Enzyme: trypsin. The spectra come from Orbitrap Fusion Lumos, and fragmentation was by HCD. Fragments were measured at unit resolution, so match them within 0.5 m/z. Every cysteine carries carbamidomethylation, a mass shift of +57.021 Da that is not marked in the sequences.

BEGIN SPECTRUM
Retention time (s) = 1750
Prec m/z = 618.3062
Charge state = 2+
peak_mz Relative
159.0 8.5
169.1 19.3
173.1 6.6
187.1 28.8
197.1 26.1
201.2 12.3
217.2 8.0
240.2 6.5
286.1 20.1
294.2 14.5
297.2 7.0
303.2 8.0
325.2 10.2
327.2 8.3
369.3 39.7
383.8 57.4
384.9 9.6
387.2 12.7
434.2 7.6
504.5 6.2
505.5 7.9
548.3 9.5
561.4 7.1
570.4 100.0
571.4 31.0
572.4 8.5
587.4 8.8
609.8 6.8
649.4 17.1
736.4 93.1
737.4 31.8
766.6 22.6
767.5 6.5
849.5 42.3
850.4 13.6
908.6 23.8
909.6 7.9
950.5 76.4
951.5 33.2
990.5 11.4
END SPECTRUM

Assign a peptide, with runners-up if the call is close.
DAVTISTNMAGR
ID confidence: confident

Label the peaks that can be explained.
y3 303.2, y4 434.2, y5 548.3, y6 649.4, y6++ 325.2, y7 736.4, y8 849.5, y9 950.5, b2 187.1, b3 286.1, b4 387.2, b6 587.4, b2-H2O 169.1, a2 159.0, y7 isotope 737.4, y8 isotope 850.4, y9 isotope 951.5

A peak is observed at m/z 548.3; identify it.
The peak at m/z 548.3 belongs to y5, i.e. the last 5 residues (NMAGR), charge 1+.

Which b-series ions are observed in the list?
b2, b3, b4 and b6.

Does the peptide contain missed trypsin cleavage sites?
Missed cleavages: none.